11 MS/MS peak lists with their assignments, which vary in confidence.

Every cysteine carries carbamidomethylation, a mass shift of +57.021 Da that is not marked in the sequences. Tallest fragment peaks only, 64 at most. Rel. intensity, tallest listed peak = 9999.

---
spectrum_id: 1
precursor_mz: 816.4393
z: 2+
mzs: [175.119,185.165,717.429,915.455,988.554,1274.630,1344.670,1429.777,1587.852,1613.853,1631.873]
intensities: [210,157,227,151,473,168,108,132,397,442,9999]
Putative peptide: LVQSTDRDTVTQIR (prob. 90%)
Chemical formula: C67H118N22O25
Theoretical neutral mass: 1630.8638 Da
Precursor mass error: +0.1 ppm
Assigned peaks: {"y1": 175.119, "a2": 185.165, "y6": 717.429, "b8": 915.455, "y8": 988.554, "y11-NH3": 1274.630, "b12": 1344.670, "precursor": 1631.873}

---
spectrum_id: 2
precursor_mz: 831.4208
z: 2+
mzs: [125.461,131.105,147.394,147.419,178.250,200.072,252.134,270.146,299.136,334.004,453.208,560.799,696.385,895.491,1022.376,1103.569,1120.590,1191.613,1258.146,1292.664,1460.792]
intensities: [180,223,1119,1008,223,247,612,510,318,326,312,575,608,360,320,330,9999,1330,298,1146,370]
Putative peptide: SNPATAPGAAQPNNPVR (prob. 90%)
Chemical formula: C69H112N24O24
Theoretical neutral mass: 1660.8281 Da
Precursor mass error: -0.7 ppm
Assigned peaks: {"internal-PAT-H2O": 252.134, "internal-PAT": 270.146, "b3": 299.136, "b5-H2O": 453.208, "y11^2+": 560.799, "y6": 696.385, "y8": 895.491, "y11-NH3": 1103.569, "y11": 1120.590, "y12": 1191.613, "y13": 1292.664}

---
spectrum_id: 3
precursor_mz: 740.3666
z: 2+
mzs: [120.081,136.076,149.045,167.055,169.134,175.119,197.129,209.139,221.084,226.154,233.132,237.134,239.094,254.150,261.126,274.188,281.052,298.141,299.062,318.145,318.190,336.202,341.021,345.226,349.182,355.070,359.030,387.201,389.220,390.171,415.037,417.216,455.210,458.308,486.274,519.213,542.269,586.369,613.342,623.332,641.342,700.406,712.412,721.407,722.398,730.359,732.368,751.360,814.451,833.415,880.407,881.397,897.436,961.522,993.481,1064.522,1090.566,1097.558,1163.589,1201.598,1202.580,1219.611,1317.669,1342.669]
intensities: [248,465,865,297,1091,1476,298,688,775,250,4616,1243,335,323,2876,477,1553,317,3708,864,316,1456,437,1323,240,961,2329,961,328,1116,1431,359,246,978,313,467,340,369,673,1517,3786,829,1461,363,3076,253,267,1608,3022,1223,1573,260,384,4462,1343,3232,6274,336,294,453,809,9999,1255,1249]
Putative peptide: M[Oxidation]LEEFNNQLAVR (prob. 99%)
Chemical formula: C63H102N18O21S
Theoretical neutral mass: 1478.7188 Da
Precursor mass error: -0.1 ppm
Assigned peaks: {"immonium F": 120.081, "y1": 175.119, "b2-CH4SO": 197.129, "a2": 233.132, "b2": 261.126, "y2": 274.188, "y3": 345.226, "b3": 390.171, "y4": 458.308, "b4": 519.213, "y5": 586.369, "y6": 700.406, "y7": 814.451, "y8": 961.522, "y9": 1090.566, "y10-H2O": 1201.598, "y10-NH3": 1202.580, "y10": 1219.611}

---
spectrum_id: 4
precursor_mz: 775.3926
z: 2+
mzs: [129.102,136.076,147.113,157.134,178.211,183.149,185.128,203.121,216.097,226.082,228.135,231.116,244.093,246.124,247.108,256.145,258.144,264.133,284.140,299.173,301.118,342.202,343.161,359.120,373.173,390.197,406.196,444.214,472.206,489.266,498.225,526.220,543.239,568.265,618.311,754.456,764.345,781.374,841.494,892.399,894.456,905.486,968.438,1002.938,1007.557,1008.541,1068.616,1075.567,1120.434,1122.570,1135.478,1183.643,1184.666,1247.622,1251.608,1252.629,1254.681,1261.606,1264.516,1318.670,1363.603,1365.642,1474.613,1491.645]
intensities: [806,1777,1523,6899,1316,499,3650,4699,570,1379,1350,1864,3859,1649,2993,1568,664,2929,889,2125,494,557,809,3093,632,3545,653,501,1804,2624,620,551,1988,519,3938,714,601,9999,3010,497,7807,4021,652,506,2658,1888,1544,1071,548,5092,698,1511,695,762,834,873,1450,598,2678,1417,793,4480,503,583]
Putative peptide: AINEDLLYEVNEK (prob. 99%)
Chemical formula: C68H108N16O25
Theoretical neutral mass: 1548.7672 Da
Precursor mass error: +2.3 ppm
Assigned peaks: {"y1-H2O": 129.102, "immonium Y": 136.076, "y1": 147.113, "a2": 157.134, "b2": 185.128, "internal-NE-CO": 216.097, "internal-NE-H2O": 226.082, "internal-IN": 228.135, "internal-NE": 244.093, "y2-H2O": 258.144, "b3": 299.173, "internal-DLL": 342.202, "internal-EVN": 343.161, "internal-NED": 359.120, "y3-NH3": 373.173, "y3": 390.197, "internal-LYE": 406.196, "internal-INED": 472.206, "y4": 489.266, "b5-NH3": 526.220, "b5": 543.239, "y5": 618.311, "y6-NH3": 764.345, "y6": 781.374, "y7": 894.456, "y8": 1007.557, "y9": 1122.570, "y10": 1251.608, "y11": 1365.642}

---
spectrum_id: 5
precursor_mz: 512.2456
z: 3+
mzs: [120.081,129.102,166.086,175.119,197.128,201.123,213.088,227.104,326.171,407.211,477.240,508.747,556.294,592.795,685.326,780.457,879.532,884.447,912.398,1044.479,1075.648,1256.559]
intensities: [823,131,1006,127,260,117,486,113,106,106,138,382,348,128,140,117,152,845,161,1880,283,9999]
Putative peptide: RRQDWAACPDIF (prob. 99%)
Chemical formula: C67H99N21O19S
Theoretical neutral mass: 1533.7147 Da
Precursor mass error: +0.2 ppm
Assigned peaks: {"immonium F": 120.081, "y1": 166.086, "internal-PD": 213.088, "internal-PDI": 326.171, "b6^2+": 407.211, "b4": 556.294, "b11^2+": 685.326, "b7": 884.447, "b8": 1044.479, "b10": 1256.559}

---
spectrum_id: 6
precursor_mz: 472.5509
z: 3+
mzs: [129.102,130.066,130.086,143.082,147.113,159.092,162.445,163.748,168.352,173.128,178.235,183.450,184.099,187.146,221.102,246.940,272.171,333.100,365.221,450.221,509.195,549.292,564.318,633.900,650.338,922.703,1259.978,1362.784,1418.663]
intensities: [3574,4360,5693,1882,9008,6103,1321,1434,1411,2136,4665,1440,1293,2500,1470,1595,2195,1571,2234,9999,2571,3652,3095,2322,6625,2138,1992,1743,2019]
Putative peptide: SM[Oxidation]HHAWTVSSEK (prob. 90%)
Chemical formula: C60H90N18O20S
Theoretical neutral mass: 1414.6299 Da
Precursor mass error: +0.7 ppm
Assigned peaks: {"y1-H2O": 129.102, "y2-NH3^2+": 130.066, "y1-NH3": 130.086, "y1": 147.113, "immonium W": 159.092, "y4": 450.221, "b4": 509.195, "y5": 549.292, "y6": 650.338}

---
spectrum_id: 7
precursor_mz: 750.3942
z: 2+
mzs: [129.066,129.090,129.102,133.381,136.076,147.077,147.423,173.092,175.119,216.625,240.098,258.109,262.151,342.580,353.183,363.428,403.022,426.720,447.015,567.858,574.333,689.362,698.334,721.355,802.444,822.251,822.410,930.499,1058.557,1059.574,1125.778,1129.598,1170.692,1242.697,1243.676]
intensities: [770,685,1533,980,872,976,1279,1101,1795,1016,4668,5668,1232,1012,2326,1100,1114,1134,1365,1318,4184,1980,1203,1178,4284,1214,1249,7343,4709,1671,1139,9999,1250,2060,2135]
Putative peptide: EQLAQQLDNVVSR (prob. 99%)
Chemical formula: C62H106N20O23
Theoretical neutral mass: 1498.7740 Da
Precursor mass error: -0.1 ppm
Assigned peaks: {"y1": 175.119, "b2-H2O": 240.098, "b2": 258.109, "y2": 262.151, "b3-H2O": 353.183, "y5": 574.333, "y6": 689.362, "b6": 698.334, "y7": 802.444, "y8": 930.499, "y9": 1058.557, "y10": 1129.598, "y11": 1242.697}

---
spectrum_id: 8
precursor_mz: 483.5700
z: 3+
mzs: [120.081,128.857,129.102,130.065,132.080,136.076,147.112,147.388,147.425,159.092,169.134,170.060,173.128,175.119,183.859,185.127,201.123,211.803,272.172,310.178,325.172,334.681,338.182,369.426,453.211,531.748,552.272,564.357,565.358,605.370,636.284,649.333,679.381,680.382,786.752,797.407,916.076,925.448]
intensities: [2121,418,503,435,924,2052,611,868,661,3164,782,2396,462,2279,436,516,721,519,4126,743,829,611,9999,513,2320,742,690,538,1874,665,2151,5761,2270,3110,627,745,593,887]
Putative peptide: WTVHEFPVDYR (prob. 99%)
Chemical formula: C69H93N17O18
Theoretical neutral mass: 1447.6884 Da
Precursor mass error: -0.2 ppm
Assigned peaks: {"immonium F": 120.081, "immonium Y": 136.076, "immonium W": 159.092, "internal-TV-CO": 173.128, "y1": 175.119, "internal-TV": 201.123, "y5^2+": 325.172, "y2": 338.182, "y3": 453.211, "y8^2+": 531.748, "y4": 552.272, "y5": 649.333, "y7": 925.448}

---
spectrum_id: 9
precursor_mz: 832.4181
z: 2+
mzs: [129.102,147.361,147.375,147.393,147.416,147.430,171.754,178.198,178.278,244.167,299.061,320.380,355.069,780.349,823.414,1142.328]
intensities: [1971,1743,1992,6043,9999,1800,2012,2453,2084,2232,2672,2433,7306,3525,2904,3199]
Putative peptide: EVDGHLETHTTLSPK (prob. 60%); else other (prob. 40%)
Assigned peaks: {"y1-H2O": 129.102, "y2": 244.167, "b7": 780.349, "precursor-H2O^2+": 823.414}

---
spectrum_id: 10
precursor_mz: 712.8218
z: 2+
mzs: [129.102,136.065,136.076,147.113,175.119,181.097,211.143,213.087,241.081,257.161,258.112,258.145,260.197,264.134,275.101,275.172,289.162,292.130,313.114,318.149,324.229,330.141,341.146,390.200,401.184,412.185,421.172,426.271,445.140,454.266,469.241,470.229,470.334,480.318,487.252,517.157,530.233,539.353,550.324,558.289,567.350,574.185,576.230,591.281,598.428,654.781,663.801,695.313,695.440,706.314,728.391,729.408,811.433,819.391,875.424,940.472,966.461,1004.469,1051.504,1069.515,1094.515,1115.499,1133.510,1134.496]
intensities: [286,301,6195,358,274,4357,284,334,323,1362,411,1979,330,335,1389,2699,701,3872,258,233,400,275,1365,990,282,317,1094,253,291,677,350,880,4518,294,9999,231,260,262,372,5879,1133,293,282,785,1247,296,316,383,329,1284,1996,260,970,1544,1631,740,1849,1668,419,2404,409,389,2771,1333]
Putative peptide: YQEEM[Oxidation]GIAPDQK (prob. 99%)
Chemical formula: C60H93N15O23S
Theoretical neutral mass: 1423.6289 Da
Precursor mass error: +0.1 ppm
Assigned peaks: {"y1-H2O": 129.102, "immonium Y": 136.076, "y1": 147.113, "internal-PD": 213.087, "y2-H2O": 257.161, "y2-NH3": 258.145, "a2": 264.134, "b2-NH3": 275.101, "y2": 275.172, "b2": 292.130, "internal-M[Oxidation]GI": 318.149, "internal-PDQ": 341.146, "y3": 390.200, "internal-APDQ": 412.185, "b3": 421.172, "y4-H2O": 469.241, "y4-NH3": 470.229, "y4": 487.252, "y5": 558.289, "y7": 728.391, "y8-CH4SO": 811.433, "y8": 875.424, "y9-CH4SO": 940.472, "y9": 1004.469, "y10-CH4SO": 1069.515, "y10-H2O": 1115.499, "y10": 1133.510}

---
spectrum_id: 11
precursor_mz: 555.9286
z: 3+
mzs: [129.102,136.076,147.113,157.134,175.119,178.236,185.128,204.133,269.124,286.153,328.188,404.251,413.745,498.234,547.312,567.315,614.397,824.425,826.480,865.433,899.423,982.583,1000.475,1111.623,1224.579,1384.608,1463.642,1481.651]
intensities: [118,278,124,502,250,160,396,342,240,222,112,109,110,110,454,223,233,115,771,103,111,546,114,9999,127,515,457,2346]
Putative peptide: IAPCSHTSNMYSLGK (prob. 99%)
Chemical formula: C70H112N20O23S2
Theoretical neutral mass: 1664.7651 Da
Precursor mass error: -0.7 ppm
Assigned peaks: {"y1-H2O": 129.102, "immonium Y": 136.076, "y1": 147.113, "a2": 157.134, "b2": 185.128, "y2": 204.133, "y4": 404.251, "y5": 567.315, "y8": 899.423, "y9": 1000.475, "y11": 1224.579, "y12": 1384.608, "y13-H2O": 1463.642, "y13": 1481.651}

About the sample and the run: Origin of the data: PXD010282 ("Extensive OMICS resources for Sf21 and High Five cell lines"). Species listed for the study: Spodoptera frugiperda and Trichoplusia ni. enzyme=trypsin. Processing: isotope clusters collapsed and converted to charge 1; other peaks left as measured.